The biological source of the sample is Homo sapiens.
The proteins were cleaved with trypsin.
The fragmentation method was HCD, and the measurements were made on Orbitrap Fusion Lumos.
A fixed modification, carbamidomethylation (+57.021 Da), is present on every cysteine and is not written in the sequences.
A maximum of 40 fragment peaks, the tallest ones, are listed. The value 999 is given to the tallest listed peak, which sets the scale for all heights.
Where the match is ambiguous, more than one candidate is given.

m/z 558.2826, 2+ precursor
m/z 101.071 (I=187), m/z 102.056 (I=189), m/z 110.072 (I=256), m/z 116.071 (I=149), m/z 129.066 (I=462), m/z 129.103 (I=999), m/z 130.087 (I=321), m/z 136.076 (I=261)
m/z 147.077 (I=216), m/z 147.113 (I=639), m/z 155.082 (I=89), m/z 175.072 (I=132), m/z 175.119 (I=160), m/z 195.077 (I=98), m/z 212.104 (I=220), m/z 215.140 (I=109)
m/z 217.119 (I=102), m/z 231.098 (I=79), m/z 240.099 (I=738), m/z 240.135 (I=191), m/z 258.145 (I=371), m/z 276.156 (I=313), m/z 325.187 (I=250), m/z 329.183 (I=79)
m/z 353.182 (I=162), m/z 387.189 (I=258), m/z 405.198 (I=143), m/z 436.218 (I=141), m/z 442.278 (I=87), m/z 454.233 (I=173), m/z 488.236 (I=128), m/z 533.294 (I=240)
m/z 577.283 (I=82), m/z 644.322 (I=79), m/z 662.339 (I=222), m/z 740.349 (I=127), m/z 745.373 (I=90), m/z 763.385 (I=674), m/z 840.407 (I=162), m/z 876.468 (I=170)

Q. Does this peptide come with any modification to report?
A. Yes. What should be reported: cyclisation to pyroglutamate on the N-terminus.

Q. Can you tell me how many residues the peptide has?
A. The peptide has 9 residues.

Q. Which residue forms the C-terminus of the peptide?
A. The residue is lysine (K).

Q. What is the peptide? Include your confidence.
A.
- [Gln->pyro-Glu]-QQITEKEEK: 0.99

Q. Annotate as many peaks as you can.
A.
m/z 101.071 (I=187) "immonium Q", m/z 102.056 (I=189) "immonium E", m/z 110.072 (I=256) "none", m/z 116.071 (I=149) "none", m/z 129.066 (I=462) "none", m/z 129.103 (I=999) "y1-H2O", m/z 130.087 (I=321) "y1-NH3", m/z 136.076 (I=261) "none"
m/z 147.077 (I=216) "none", m/z 147.113 (I=639) "y1", m/z 155.082 (I=89) "none", m/z 175.072 (I=132) "none", m/z 175.119 (I=160) "none", m/z 195.077 (I=98) "none", m/z 212.104 (I=220) "a2", m/z 215.140 (I=109) "int IT"
m/z 217.119 (I=102) "none", m/z 231.098 (I=79) "int TE", m/z 240.099 (I=738) "b2", m/z 240.135 (I=191) "none", m/z 258.145 (I=371) "y2-H2O", m/z 276.156 (I=313) "y2", m/z 325.187 (I=250) "a3", m/z 329.183 (I=79) "none"
m/z 353.182 (I=162) "b3", m/z 387.189 (I=258) "y3-H2O", m/z 405.198 (I=143) "y3", m/z 436.218 (I=141) "b4-H2O", m/z 442.278 (I=87) "none", m/z 454.233 (I=173) "b4", m/z 488.236 (I=128) "int TEKE", m/z 533.294 (I=240) "y4"
m/z 577.283 (I=82) "none", m/z 644.322 (I=79) "y5-H2O", m/z 662.339 (I=222) "y5", m/z 740.349 (I=127) "none", m/z 745.373 (I=90) "y6-H2O", m/z 763.385 (I=674) "y6", m/z 840.407 (I=162) "b7", m/z 876.468 (I=170) "y7"